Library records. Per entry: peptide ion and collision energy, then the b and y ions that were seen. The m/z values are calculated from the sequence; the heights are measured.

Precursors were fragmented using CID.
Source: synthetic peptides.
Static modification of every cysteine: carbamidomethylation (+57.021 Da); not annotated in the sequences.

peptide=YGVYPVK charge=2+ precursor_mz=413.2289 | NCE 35
147.113 (I=160) (y(1))
221.092 (I=600) (b(2))
246.181 (I=110) (y(2))
303.186 (I=40) (y(5)²⁺)
320.160 (I=330) (b(3))
331.697 (I=50) (y(6)²⁺)
343.234 (I=330) (y(3))
483.224 (I=110) (b(4))
506.297 (I=1000) (y(4))
580.277 (I=30) (b(5))
605.366 (I=930) (y(5))
662.387 (I=970) (y(6))
679.345 (I=160) (b(6))

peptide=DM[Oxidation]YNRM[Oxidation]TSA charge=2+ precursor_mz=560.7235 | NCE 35
177.087 (I=81) (y(2))
263.070 (I=189) (b(2))
278.135 (I=54) (y(3))
422.160 (I=27) (b(6)²⁺)
425.170 (I=68) (y(4))
426.133 (I=81) (b(3))
429.692 (I=14) (y(7)²⁺)
472.684 (I=338) (b(7)²⁺)
503.210 (I=41) (y(8)²⁺)
516.200 (I=1000) (b(8)²⁺)
540.176 (I=68) (b(4))
581.271 (I=108) (y(5))
695.314 (I=149) (y(6))
696.277 (I=122) (b(5))
843.312 (I=135) (b(6))
858.377 (I=324) (y(7))
944.360 (I=324) (b(7))

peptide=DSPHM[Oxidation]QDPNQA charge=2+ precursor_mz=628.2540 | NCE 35
203.066 (I=20) (b(2))
218.114 (I=20) (y(2))
332.156 (I=20) (y(3))
429.209 (I=270) (y(4))
462.679 (I=40) (b(8)²⁺)
478.698 (I=10) (y(8)²⁺)
519.701 (I=30) (b(9)²⁺)
527.225 (I=240) (y(9)²⁺)
544.236 (I=80) (y(5))
570.741 (I=70) (y(10)²⁺)
584.213 (I=1000) (b(5))
672.295 (I=20) (y(6))
712.272 (I=130) (b(6))
819.330 (I=30) (y(7))
827.299 (I=390) (b(7))
924.352 (I=30) (b(8))
1038.395 (I=100) (b(9))
1053.442 (I=10) (y(9))

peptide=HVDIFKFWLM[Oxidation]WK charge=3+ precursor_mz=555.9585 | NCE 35
233.126 (I=39) (b(4)²⁺)
237.135 (I=171) (b(2))
306.661 (I=53) (b(5)²⁺)
333.192 (I=39) (y(2))
352.162 (I=92) (b(3))
370.708 (I=26) (b(6)²⁺)
390.199 (I=26) (y(5)²⁺)
444.242 (I=250) (b(7)²⁺)
463.733 (I=329) (y(6)²⁺)
465.246 (I=342) (b(4))
480.228 (I=132) (y(3))
527.781 (I=118) (y(7)²⁺)
537.282 (I=118) (b(8)²⁺)
593.312 (I=368) (y(4))
601.315 (I=53) (y(8)²⁺)
612.314 (I=421) (b(5))
657.857 (I=290) (y(9)²⁺)
667.342 (I=79) (b(10)²⁺)
715.370 (I=1000) (y(10)²⁺)
740.409 (I=303) (b(6))
760.381 (I=39) (b(11)²⁺)
764.905 (I=500) (y(11)²⁺)
779.391 (I=474) (y(5))
887.477 (I=13) (b(7))
926.459 (I=395) (y(6))
1054.554 (I=26) (y(7))

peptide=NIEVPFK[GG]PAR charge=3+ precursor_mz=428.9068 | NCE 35
172.108 (I=30) (y(3)²⁺)
175.119 (I=10) (y(1))
228.134 (I=180) (b(2))
293.177 (I=60) (y(4)²⁺)
343.209 (I=290) (y(3))
357.177 (I=40) (b(3))
415.238 (I=380) (y(6)²⁺)
456.245 (I=70) (b(4))
464.772 (I=60) (y(7)²⁺)
471.756 (I=40) (b(7)²⁺)
520.282 (I=340) (b(8)²⁺)
529.293 (I=1000) (y(8)²⁺)
553.298 (I=20) (b(5))
555.801 (I=30) (b(9)²⁺)
585.347 (I=60) (y(4))
585.835 (I=80) (y(9)²⁺)
700.366 (I=20) (b(6))
829.468 (I=30) (y(6))

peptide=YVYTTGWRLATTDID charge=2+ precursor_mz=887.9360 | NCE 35
263.139 (I=21) (b(2))
362.156 (I=43) (y(3))
426.202 (I=21) (b(3))
452.740 (I=21) (y(8)²⁺)
463.203 (I=96) (y(4))
514.253 (I=32) (b(8)²⁺)
527.250 (I=85) (b(4))
545.780 (I=53) (y(9)²⁺)
564.251 (I=202) (y(5))
570.795 (I=64) (b(9)²⁺)
574.291 (I=32) (y(10)²⁺)
606.314 (I=43) (b(10)²⁺)
624.815 (I=74) (y(11)²⁺)
628.298 (I=85) (b(5))
635.288 (I=64) (y(6))
656.838 (I=96) (b(11)²⁺)
675.338 (I=53) (y(12)²⁺)
685.319 (I=138) (b(6))
707.362 (I=74) (b(12)²⁺)
748.372 (I=202) (y(7))
756.870 (I=351) (y(13)²⁺)
764.875 (I=1000) (b(13)²⁺)
806.404 (I=85) (y(14)²⁺)
821.417 (I=713) (b(14)²⁺)
871.398 (I=170) (b(7))
904.473 (I=149) (y(8))
1027.500 (I=213) (b(8))
1090.553 (I=117) (y(9))
1140.584 (I=223) (b(9))
1147.574 (I=202) (y(10))
1211.621 (I=766) (b(10))
1248.622 (I=96) (y(11))
1312.668 (I=298) (b(11))
1349.670 (I=106) (y(12))
1413.716 (I=181) (b(12))
1512.733 (I=74) (y(13))
1528.743 (I=128) (b(13))

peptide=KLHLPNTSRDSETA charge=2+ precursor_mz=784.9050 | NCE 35
379.245 (I=40) (b(3))
492.329 (I=190) (b(4))
539.244 (I=10) (y(10)²⁺)
581.820 (I=60) (b(10)²⁺)
595.786 (I=20) (y(11)²⁺)
625.336 (I=20) (b(11)²⁺)
664.315 (I=270) (y(12)²⁺)
678.305 (I=30) (y(6))
689.857 (I=130) (b(12)²⁺)
703.425 (I=20) (b(6))
720.857 (I=150) (y(13)²⁺)
740.381 (I=160) (b(13)²⁺)
765.337 (I=30) (y(7))
866.385 (I=20) (y(8))
980.428 (I=20) (y(9))
1077.481 (I=1000) (y(10))
1162.633 (I=10) (b(10))
1190.565 (I=160) (y(11))
1327.624 (I=30) (y(12))

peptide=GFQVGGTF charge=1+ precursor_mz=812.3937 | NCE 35
333.156 (I=190) (b(3))
432.224 (I=310) (b(4))
480.245 (I=414) (y(5))
489.246 (I=224) (b(5))
546.267 (I=328) (b(6))
608.304 (I=328) (y(6))
647.315 (I=1000) (b(7))
755.372 (I=34) (y(7))

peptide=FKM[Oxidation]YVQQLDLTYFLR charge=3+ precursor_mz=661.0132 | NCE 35
276.171 (I=98) (b(2))
288.203 (I=98) (y(2))
350.195 (I=39) (y(5)²⁺)
406.737 (I=118) (y(6)²⁺)
423.206 (I=39) (b(3))
435.271 (I=510) (y(3))
464.250 (I=20) (y(7)²⁺)
471.231 (I=177) (b(7)²⁺)
520.792 (I=78) (y(8)²⁺)
527.773 (I=569) (b(8)²⁺)
584.822 (I=157) (y(9)²⁺)
585.287 (I=843) (b(9)²⁺)
586.269 (I=177) (b(4))
598.335 (I=961) (y(4))
641.829 (I=627) (b(10)²⁺)
648.851 (I=294) (y(10)²⁺)
685.338 (I=353) (b(5))
692.352 (I=412) (b(11)²⁺)
698.385 (I=78) (y(11)²⁺)
699.382 (I=902) (y(5))
773.884 (I=59) (b(12)²⁺)
779.917 (I=39) (y(12)²⁺)
812.466 (I=451) (y(6))
813.396 (I=373) (b(6))
847.418 (I=98) (b(13)²⁺)
853.435 (I=98) (y(13)²⁺)
903.960 (I=118) (b(14)²⁺)
917.482 (I=39) (y(14)²⁺)
927.493 (I=1000) (y(7))
941.455 (I=177) (b(7))
1040.578 (I=177) (y(8))
1054.539 (I=39) (b(8))
1168.636 (I=78) (y(9))
1169.566 (I=98) (b(9))
1282.650 (I=20) (b(10))

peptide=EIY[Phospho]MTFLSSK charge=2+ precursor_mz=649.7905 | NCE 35
234.145 (I=180) (y(2))
243.134 (I=40) (b(2))
321.177 (I=1000) (y(3))
341.692 (I=20) (y(6)²⁺)
407.212 (I=10) (y(7)²⁺)
434.261 (I=650) (y(4))
486.164 (I=30) (b(3))
528.727 (I=240) (y(8)²⁺)
581.329 (I=600) (y(5))
585.269 (I=90) (y(9)²⁺)
617.204 (I=80) (b(4))
682.377 (I=650) (y(6))
718.252 (I=30) (b(5))
813.417 (I=200) (y(7))
865.320 (I=30) (b(6))
978.404 (I=50) (b(7))
1056.447 (I=230) (y(8))
1065.436 (I=10) (b(8))
1152.468 (I=100) (b(9))
1169.531 (I=20) (y(9))

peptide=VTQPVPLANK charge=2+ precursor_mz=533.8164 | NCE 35
201.123 (I=30) (b(2))
261.156 (I=20) (y(2))
271.668 (I=10) (y(5)²⁺)
329.182 (I=80) (b(3))
332.193 (I=20) (y(3))
433.758 (I=320) (y(8)²⁺)
484.282 (I=80) (y(9)²⁺)
525.303 (I=220) (b(5))
542.330 (I=220) (y(5))
641.398 (I=20) (y(6))
738.451 (I=1000) (y(7))
806.477 (I=10) (b(8))
866.509 (I=60) (y(8))

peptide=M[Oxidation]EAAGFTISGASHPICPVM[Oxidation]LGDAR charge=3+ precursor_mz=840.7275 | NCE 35
246.156 (I=40) (y(2))
266.148 (I=20) (y(5)²⁺)
277.085 (I=110) (b(2))
348.122 (I=160) (b(3))
389.200 (I=10) (y(7)²⁺)
418.204 (I=20) (y(4))
419.159 (I=110) (b(4))
476.181 (I=40) (b(5))
531.289 (I=30) (y(5))
574.284 (I=20) (y(10)²⁺)
622.810 (I=50) (y(11)²⁺)
623.249 (I=100) (b(6))
638.785 (I=40) (b(13)²⁺)
678.324 (I=20) (y(6))
687.311 (I=20) (b(14)²⁺)
691.339 (I=40) (y(12)²⁺)
724.297 (I=50) (b(7))
734.855 (I=90) (y(13)²⁺)
743.853 (I=40) (b(15)²⁺)
770.374 (I=50) (y(14)²⁺)
777.392 (I=30) (y(7))
798.885 (I=260) (y(15)²⁺)
823.869 (I=130) (b(16)²⁺)
874.445 (I=90) (y(8))
898.943 (I=210) (y(17)²⁺)
924.413 (I=40) (b(9))
949.467 (I=470) (y(18)²⁺)
981.435 (I=20) (b(10))
995.447 (I=50) (b(19)²⁺)
1023.001 (I=250) (y(19)²⁺)
1034.476 (I=60) (y(9))
1051.989 (I=1000) (b(20)²⁺)
1052.472 (I=370) (b(11))
1080.500 (I=10) (b(21)²⁺)
1087.030 (I=720) (y(21)²⁺)
1122.549 (I=580) (y(22)²⁺)
1138.013 (I=70) (b(22)²⁺)
1139.504 (I=90) (b(12))
1147.560 (I=30) (y(10))
1173.532 (I=20) (b(23)²⁺)
1187.070 (I=20) (y(23)²⁺)
1244.613 (I=130) (y(11))
1276.563 (I=10) (b(13))

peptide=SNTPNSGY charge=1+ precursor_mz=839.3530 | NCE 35
440.178 (I=20) (y(4))
514.226 (I=30) (b(5))
537.230 (I=1000) (y(5))
601.258 (I=60) (b(6))
638.278 (I=340) (y(6))
658.279 (I=70) (b(7))

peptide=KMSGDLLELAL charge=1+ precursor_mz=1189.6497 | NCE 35
519.223 (I=80) (b(5))
632.307 (I=70) (b(6))
745.391 (I=180) (b(7))
874.434 (I=310) (b(8))
930.514 (I=40) (y(9))
987.518 (I=730) (b(9))
1058.555 (I=1000) (b(10))
1061.555 (I=20) (y(10))